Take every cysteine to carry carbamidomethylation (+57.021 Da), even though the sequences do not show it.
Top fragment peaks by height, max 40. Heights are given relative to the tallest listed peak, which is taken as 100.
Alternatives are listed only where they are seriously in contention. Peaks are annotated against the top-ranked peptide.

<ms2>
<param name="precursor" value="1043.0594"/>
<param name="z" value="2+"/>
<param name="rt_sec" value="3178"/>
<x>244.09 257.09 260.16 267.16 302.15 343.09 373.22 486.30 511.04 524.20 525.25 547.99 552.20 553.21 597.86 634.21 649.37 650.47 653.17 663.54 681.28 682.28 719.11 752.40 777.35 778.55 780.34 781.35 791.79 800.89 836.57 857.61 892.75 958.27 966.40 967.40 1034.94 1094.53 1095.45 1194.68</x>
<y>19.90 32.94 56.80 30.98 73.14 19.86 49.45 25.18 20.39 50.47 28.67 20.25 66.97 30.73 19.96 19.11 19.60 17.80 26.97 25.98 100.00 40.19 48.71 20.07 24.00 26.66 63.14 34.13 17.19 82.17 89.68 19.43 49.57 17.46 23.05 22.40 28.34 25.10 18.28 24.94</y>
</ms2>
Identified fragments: 260.16 = y2 +IK, 373.22 = y3 +L, 486.30 = y4 +L, 649.37 = y5 +Y, 777.35 = y6 +Q, 892.75 = y15++, 958.27 = y16++ +M, 302.15 = b3 +GIM, 552.20 = b5 +LH, 681.28 = b6 +E, 780.34 = b7 +V, 966.40 = b9 +GE, 1094.53 = b10 +Q, 547.99 = b10++, 524.20 = a5, 752.40 = a7, 653.17 = y11++ or a6, 553.21 = b5 M+1, 682.28 = b6 M+1, 781.35 = b7 M+1, 1095.45 = b10 M+1
Leading candidate: GIMLHEVGEQVDQYLLIK (confidence 99%)
Modified residues: none
Molecular formula: C94H153N23O28S
Calculated monoisotopic mass: 2084.0976 Da
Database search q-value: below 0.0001
Taxon: Bacillus subtilis

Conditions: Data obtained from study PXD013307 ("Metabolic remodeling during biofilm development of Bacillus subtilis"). The biological material was derived from Bacillus subtilis subsp. subtilis NCIB 3610 = ATCC 6051 = DSM 10. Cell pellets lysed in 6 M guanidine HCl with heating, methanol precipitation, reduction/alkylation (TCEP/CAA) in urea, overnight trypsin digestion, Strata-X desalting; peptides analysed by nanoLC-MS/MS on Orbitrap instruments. Conditions of this sample: strain: NCIB 3610; material: pellicle biofilm cells; time: 32 h. The protease used was trypsin. Precursor fragmentation: HCD. Fragments were measured at unit resolution, so match them within 0.5 m/z.